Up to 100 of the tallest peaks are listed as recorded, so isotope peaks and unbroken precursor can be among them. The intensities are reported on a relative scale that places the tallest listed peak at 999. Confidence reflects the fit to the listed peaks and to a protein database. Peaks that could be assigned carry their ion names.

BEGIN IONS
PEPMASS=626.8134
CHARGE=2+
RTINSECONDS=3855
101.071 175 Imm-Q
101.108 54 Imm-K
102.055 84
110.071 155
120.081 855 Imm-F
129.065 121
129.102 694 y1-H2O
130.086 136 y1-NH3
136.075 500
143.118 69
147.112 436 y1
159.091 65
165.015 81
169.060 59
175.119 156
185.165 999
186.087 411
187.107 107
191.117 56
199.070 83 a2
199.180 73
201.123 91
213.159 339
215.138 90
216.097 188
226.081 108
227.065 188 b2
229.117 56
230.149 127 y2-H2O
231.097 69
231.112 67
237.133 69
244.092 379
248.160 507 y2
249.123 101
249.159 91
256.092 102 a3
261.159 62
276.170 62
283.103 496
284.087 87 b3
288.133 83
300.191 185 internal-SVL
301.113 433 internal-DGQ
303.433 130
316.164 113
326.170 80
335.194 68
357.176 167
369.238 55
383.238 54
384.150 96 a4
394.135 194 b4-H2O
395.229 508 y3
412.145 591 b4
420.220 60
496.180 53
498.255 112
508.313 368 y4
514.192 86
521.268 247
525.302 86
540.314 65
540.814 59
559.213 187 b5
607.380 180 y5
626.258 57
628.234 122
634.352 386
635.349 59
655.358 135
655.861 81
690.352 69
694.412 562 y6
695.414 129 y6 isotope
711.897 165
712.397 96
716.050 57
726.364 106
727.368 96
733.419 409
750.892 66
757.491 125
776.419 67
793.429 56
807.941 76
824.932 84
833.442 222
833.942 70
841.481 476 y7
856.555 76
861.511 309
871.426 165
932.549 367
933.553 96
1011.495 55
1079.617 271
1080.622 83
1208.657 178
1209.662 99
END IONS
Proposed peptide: [Gln->pyro-Glu]-QDGQFSVLFTK
Match confidence: very strong
Runners-up: -
Mods: cyclisation to pyroglutamate on the N-terminus | Calculated monoisotopic mass: 1251.6136 Da | Precursor mass error: -1.0 ppm | Cleavages seen: 9 of 10 | Protein match: Alpha-2-HS-glycoprotein (AHSG, P12763) | Organism: Bos taurus | Observed mass: 1251.612 Da | Order taken from the database: Q1-D2

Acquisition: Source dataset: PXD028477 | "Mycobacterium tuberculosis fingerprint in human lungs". The study's record names Homo sapiens and Mycobacterium tuberculosis H37Rv. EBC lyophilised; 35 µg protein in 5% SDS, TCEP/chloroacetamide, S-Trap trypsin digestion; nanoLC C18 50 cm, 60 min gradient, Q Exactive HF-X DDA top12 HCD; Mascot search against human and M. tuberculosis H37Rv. Sample conditions: material: exhaled breath condensate; extract: total protein, trypsin digest. The digestion used trypsin. MS/MS acquired on Q Exactive HF-X.